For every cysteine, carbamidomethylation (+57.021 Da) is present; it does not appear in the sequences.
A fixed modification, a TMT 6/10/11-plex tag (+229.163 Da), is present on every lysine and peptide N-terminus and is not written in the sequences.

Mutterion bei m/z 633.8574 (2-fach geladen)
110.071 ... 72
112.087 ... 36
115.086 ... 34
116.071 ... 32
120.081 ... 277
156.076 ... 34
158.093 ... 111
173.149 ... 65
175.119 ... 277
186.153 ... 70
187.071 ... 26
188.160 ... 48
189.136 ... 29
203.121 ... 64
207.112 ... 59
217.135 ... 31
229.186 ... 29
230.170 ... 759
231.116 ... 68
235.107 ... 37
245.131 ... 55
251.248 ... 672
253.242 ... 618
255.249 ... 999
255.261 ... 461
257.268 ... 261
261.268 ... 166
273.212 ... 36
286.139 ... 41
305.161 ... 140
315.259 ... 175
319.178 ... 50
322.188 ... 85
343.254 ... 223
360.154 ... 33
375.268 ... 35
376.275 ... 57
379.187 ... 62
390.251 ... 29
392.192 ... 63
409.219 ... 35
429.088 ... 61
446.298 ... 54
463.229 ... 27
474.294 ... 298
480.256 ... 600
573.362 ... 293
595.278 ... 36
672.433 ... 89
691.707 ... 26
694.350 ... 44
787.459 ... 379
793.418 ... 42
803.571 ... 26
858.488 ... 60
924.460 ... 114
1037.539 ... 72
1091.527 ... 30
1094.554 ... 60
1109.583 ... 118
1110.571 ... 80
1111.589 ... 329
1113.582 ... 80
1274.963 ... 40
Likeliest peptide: LMVVDASFR
Certainty: very strong
Modified residues: only the fixed ones | Mass error: -0.2 ppm | Matched intensity: 45% | Backbone bonds with an ion: 8 of 8 | Protein: Neutral cholesterol ester hydrolase 1 (A0A3Q2DBA8) | Taxon: Cyprinodon variegatus | Residues whose order the peaks leave open: none
Interpreted peaks: 175.119 [y(1)] | 322.188 [y(2)] | 409.219 [y(3)] | 480.256 [y(4)] | 595.278 [y(5)] | 694.350 [y(6)] | 793.418 [y(7)] | 924.460 [y(8)] | 343.254 [b(1)] | 474.294 [b(2)] | 573.362 [b(3)] | 672.433 [b(4)] | 787.459 [b(5)] | 858.488 [b(6)] | 158.093 [y(1)-NH3] | 305.161 [y(2)-NH3] | 392.192 [y(3)-NH3] | 463.229 [y(4)-NH3] | 315.259 [a(1)] | 446.298 [a(2)] | 286.139 [internal VDA] | 112.087 [immonium R-NH3] | 120.081 [immonium F] | 230.170 [cleaved tag]

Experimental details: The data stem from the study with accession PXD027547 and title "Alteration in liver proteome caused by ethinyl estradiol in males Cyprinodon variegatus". Sampled organism(s): Cyprinodon variegatus. Conditions of this sample: run type: fraction series; material: liver; sex: male; TMT mix: 5 ethinyl estradiol 100 ng/L pools and 5 solvent control (DMSO) pools; time: 7 days exposure. For digestion, trypsin was used. The mass spectrometer was LTQ Orbitrap Elite.